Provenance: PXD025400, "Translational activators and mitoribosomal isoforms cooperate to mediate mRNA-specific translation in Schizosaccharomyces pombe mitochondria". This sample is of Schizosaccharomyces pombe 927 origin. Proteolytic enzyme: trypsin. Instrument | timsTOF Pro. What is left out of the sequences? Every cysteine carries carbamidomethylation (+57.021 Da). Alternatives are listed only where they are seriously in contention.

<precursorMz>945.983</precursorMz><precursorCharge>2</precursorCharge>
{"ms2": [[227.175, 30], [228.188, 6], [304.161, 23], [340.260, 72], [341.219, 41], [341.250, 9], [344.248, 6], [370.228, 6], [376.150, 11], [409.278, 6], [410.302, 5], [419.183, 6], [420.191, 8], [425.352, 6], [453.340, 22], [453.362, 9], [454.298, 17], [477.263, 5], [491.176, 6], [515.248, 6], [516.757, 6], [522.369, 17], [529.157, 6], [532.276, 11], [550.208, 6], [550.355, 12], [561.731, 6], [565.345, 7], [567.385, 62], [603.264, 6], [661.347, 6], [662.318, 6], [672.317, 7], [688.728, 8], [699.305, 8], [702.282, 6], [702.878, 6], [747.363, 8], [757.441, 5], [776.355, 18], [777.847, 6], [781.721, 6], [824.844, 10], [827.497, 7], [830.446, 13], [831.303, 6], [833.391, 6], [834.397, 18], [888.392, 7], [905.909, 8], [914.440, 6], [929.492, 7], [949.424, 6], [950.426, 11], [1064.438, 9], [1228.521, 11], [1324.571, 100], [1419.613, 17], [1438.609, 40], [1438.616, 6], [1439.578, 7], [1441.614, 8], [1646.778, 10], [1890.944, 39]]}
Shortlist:
1. IIIINPYDDSSQIDER, 0.99
Bonds covered: 11 of 15
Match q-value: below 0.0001
Protein: Phospholipid-transporting ATPase dnf1 (dnf1, Q9UT43)
Residues: 211-226
Measured neutral mass: 1889.951 Da
Residues whose order the peaks leave open: P6-Y7, S11-Q12, E15-R16
Peak identities: 227.18 (b2), 304.16 (y2), 340.26 (b3), 341.22 (IIN internal), 376.15 (PYD internal), 419.18 (y3), 425.35 (a4), 453.34 (b4), 491.18 (PYDD internal), 515.25 (y4-NH3), 532.28 (y4), 550.36 (b5-NH3), 567.39 (b5), 747.36 (y6), 776.36 (y13^2), 827.50 (b7), 834.40 (y7), 949.42 (y8), 1064.44 (y9), 1324.57 (y11), 1438.61 (y12), 1646.78 (y14-H2O), 1890.94 (p)